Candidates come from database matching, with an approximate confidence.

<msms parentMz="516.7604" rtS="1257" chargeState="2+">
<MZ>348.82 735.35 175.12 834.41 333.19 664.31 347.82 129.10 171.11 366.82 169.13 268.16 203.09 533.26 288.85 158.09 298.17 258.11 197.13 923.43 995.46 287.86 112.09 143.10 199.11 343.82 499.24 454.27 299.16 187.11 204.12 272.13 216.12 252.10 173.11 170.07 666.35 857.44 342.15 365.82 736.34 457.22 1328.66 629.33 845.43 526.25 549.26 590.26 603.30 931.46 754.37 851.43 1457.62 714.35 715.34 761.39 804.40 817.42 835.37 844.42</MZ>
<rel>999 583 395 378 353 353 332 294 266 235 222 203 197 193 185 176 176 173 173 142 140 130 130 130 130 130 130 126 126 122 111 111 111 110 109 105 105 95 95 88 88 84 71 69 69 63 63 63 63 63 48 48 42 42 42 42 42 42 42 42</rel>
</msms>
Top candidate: TPVAMAEGTR
How sure: high
Modified residues: none
Theoretical neutral mass: 1031.5070 Da
Precursor mass error: -0.7 ppm
Intensity explained: 34%
Cleavages seen: 7 of 9
Protein match: Uracil phosphoribosyltransferase (upp, P58998)
Position in protein: 56-65
Measured neutral mass: 1031.506 Da
Identified fragments:
- y1, 175.12
- y3, 333.19
- y5, 533.26
- y6, 664.31
- y7, 735.35
- y8, 834.41
- y9, 931.46
- b2, 199.11
- b3, 298.17
- y1-NH3, 158.09
- a2, 171.11
- int AEG, 258.11

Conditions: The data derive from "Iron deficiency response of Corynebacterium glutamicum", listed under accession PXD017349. Species of origin: Corynebacterium glutamicum ATCC 13032. The study examines how the soil bacterium Corynebacterium glutamicum adjusts its proteome to iron limitation during growth in glucose minimal medium. Wild-type cells were grown with regular (36 µM) or low (1 µM) iron in biological triplicates, with technical replicates, and harvested in late exponential phase. They were analysed by shotgun nanoLC-MS/MS and SWATH-MS quantification. Recorded for this sample: strain: ATCC 13032; genotype: wild type; material: cells; medium: glucose minimal medium; time: late exponential phase; treatment: regular iron; dose: 36 µM iron. Peptides were generated by digestion with trypsin. MS/MS acquired on TripleTOF 6600.